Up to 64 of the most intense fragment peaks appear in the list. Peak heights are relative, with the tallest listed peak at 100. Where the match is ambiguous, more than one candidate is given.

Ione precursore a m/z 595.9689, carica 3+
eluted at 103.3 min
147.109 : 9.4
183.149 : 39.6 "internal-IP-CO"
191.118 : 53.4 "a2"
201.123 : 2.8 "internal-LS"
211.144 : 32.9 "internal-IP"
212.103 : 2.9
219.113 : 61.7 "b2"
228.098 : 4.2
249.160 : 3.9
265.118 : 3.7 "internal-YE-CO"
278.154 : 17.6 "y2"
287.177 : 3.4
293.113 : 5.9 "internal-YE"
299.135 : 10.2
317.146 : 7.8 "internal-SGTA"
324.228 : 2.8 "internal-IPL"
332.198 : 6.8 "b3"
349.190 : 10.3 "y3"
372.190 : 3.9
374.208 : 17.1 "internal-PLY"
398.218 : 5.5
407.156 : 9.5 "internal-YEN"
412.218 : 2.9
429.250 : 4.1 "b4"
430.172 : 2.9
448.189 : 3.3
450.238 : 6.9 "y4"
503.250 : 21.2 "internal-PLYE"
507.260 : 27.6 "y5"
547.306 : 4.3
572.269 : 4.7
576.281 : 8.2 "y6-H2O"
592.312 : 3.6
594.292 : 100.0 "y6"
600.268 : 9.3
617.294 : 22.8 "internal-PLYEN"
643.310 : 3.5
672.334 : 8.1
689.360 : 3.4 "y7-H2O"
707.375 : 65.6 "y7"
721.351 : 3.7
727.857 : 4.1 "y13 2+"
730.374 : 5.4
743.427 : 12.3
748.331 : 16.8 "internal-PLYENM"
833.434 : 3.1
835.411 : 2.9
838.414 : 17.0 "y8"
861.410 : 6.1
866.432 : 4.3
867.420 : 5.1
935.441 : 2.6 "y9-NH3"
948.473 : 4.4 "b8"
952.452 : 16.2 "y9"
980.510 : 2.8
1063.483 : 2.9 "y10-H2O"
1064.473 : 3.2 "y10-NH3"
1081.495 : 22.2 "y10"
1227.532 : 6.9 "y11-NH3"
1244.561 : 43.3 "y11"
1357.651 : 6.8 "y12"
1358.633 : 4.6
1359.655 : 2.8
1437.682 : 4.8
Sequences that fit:
- AFIPLYENMLSGTAMK | 99%
Modified residues: none
Molecular formula: C81H128N18O23S2
Error: +0.4 ppm
Explained intensity: 83%
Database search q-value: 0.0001
Protein: Cytosol aminopeptidase (g.23098, A0A1B6G7K8)
Residues: 317-332
Neutral mass: 1784.885 Da
Order not shown by the fragments: A1-F2, M15-K16

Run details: Experimental condition: organism: Cuerna striata; material: spermatostyles (pooled from several males); extract: SDS-PAGE gel slice, in-gel tryptic digest; fraction: gel slice 3. The enzyme used for digestion was trypsin. The experiment used Orbitrap Fusion Lumos as its mass spectrometer.